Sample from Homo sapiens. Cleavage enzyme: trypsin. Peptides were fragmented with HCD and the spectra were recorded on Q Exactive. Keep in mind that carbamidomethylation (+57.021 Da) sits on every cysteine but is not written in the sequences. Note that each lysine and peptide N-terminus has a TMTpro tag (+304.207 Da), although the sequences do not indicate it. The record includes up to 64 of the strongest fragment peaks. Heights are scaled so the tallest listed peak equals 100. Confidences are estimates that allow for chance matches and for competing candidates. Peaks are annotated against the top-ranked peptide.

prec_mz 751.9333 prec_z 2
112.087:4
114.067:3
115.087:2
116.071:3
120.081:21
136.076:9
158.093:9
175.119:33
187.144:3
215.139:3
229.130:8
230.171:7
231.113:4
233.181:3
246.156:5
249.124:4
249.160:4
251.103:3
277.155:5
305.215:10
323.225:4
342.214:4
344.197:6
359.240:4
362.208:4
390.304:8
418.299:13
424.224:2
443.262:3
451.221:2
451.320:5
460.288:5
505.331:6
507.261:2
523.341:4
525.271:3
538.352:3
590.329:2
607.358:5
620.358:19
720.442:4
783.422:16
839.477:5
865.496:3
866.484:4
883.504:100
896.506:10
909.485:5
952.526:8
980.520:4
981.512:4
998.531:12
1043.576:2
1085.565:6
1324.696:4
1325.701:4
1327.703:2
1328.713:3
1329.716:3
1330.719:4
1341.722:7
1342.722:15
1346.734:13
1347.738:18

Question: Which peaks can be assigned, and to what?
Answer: imm. R-17 = 112.087; imm. F = 120.081; imm. Y = 136.076; y1-17 = 158.093; y1 = 175.119; internal TL-28 = 187.144; internal TL = 215.139; y2-17 = 229.130; internal FT-18 = 231.113; y2 = 246.156; internal FT = 249.124; internal YL-28 = 249.160; internal YL = 277.155; intact tag = 305.215; y3-17 = 342.214; internal LFT-18 = 344.197; y3 = 359.240; internal LFT = 362.208; a1 = 390.304; b1 = 418.299; internal YLF = 424.224; y4-17 = 443.262; y4 = 460.288; b2 = 505.331; internal YLFT = 525.271; y5-17 = 590.329; y5 = 607.358; b3 = 620.358; y6 = 720.442; b4 = 783.422; y7-18 = 865.496; y7-17 = 866.484; y7 = 883.504; b5 = 896.506; y8-18 = 980.520; y8-17 = 981.512; y8 = 998.531; b6 = 1043.576; y9 = 1085.565

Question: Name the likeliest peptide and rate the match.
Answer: LSDYLFTLAR, probability 0.99

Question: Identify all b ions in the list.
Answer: b1, b2, b3, b4, b5 and b6.

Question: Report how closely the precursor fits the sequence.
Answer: A theoretical m/z of 751.9305 puts the error at +3.7 ppm.

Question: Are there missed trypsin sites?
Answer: None were missed.

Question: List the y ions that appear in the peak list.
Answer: y1, y2, y3, y4, y5, y6, y7, y8 and y9.